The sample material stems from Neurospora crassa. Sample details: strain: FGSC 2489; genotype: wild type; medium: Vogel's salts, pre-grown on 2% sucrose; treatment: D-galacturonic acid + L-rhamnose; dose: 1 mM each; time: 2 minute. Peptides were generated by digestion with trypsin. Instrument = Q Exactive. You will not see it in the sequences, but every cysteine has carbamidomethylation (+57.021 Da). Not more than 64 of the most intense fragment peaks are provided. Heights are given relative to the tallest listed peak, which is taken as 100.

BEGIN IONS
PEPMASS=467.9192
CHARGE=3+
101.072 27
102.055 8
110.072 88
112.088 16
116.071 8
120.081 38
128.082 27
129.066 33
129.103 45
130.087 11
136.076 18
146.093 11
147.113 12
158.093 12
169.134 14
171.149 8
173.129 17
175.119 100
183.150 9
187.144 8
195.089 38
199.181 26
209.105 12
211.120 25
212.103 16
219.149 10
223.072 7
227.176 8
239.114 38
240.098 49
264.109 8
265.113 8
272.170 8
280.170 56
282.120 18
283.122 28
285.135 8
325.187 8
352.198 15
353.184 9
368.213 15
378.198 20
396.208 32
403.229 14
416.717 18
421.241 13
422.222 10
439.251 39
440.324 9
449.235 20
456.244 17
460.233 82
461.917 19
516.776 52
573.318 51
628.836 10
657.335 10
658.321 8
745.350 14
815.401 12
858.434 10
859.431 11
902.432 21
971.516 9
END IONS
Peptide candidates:
#1 QQLLSGTDRLDR - 99%
PTMs: none | Calculated monoisotopic mass: 1400.7372 Da | Error: -1.0 ppm | Intensity explained: 45% | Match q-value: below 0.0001 | Residues whose order the peaks leave open: G6-D8, L10-D11
Peak labels: {"y1": 175.119, "y3": 403.229, "y4^2": 280.170, "y7^2": 416.717, "y8^2": 460.233, "y9^2": 516.776, "y10^2": 573.318, "y1-17": 158.093, "y5-17": 657.335, "y7-17": 815.401, "y8-17": 902.432, "y11-17^2": 628.836, "b2-18": 239.114, "b2-17": 240.098, "b3-18": 352.198, "b3-17": 353.184, "a1": 101.072, "prec-18^3": 461.917, "internal LL-28": 199.181, "internal LL": 227.176, "R-17 immonium": 112.088}